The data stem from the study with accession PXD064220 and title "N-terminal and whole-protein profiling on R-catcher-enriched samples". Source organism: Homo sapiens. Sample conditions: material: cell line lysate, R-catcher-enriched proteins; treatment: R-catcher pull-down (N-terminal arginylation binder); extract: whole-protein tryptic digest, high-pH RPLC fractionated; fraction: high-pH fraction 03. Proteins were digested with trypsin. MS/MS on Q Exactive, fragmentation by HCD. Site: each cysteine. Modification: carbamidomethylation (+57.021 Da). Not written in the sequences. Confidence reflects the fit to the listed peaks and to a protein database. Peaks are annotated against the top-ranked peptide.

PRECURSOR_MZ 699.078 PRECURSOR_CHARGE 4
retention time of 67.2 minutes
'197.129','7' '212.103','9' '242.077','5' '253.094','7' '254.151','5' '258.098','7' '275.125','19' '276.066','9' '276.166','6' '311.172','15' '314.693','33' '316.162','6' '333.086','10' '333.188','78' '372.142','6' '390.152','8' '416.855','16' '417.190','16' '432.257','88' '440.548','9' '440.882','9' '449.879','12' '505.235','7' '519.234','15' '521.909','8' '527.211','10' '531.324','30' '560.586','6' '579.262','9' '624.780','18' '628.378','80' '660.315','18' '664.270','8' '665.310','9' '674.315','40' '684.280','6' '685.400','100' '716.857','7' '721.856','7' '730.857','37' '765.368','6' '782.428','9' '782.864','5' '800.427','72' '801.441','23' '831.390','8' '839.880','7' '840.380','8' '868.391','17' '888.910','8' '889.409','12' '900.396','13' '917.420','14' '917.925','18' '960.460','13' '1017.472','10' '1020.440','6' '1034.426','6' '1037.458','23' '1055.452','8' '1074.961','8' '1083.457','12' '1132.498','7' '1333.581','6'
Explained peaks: 276.17 -> y2 +TR; 333.19 -> y3 +G; 432.26 -> y4 +V; 531.32 -> y5 +V; 628.38 -> y6 +P; 314.69 -> y6^2+; 685.40 -> y7 +G; 889.41 -> b15^2+; 917.93 -> b16^2+ +G; 316.16 -> y3-17; 917.42 -> y17-18^2+; 1074.96 -> b19-17^2+; 197.13 -> int PV; 212.10 -> int PN; 254.15 -> int GPV; 276.07 -> int CD; 311.17 -> int PNV; 333.09 -> int CDG
Interpretation: QEAPRNM[+15.9949]VHPNVICDGCNGPVVGTR
Confidence: 80%